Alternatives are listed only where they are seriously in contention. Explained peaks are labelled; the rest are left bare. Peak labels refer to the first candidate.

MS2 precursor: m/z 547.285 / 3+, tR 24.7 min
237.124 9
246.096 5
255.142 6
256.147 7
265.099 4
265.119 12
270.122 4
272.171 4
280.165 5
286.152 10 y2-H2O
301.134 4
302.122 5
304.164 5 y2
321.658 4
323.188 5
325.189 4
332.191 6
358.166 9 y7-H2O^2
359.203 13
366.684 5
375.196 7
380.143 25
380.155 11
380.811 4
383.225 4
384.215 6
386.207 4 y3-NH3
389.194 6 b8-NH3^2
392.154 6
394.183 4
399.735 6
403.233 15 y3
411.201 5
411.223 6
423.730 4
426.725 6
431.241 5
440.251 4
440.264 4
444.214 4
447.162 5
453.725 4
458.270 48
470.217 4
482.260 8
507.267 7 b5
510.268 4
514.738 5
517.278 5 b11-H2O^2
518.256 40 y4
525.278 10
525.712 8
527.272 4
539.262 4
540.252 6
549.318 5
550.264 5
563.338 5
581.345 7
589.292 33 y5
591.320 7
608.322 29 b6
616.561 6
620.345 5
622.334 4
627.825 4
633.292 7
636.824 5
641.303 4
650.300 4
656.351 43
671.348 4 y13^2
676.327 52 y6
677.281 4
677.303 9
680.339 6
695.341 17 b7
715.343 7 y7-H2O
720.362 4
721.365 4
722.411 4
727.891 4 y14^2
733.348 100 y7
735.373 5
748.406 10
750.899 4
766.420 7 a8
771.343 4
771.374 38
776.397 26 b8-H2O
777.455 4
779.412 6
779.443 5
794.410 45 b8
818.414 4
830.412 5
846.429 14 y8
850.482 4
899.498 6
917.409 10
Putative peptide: GQLAHTSVLGSADVER, almost certain, 99%
Modified residues: none | Chemical formula: C68H114N22O25 | Share of listed intensity explained: 43% | Bonds covered: 12 of 15 | Species: Caulobacter vibrioides | Precursor neutral mass: 1638.833 Da | Stretches of unproven order: G1-Q2, A4-H5, E15-R16

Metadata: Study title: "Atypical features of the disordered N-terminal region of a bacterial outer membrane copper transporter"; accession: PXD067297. Taxonomy: Caulobacter vibrioides NA1000. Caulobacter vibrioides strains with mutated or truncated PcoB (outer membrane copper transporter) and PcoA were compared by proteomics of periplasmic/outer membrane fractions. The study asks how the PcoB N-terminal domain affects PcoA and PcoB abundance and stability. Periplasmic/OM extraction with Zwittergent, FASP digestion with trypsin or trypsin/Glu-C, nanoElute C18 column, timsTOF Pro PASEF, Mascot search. Protein digestion was performed with trypsin. Source instrument: timsTOF Pro.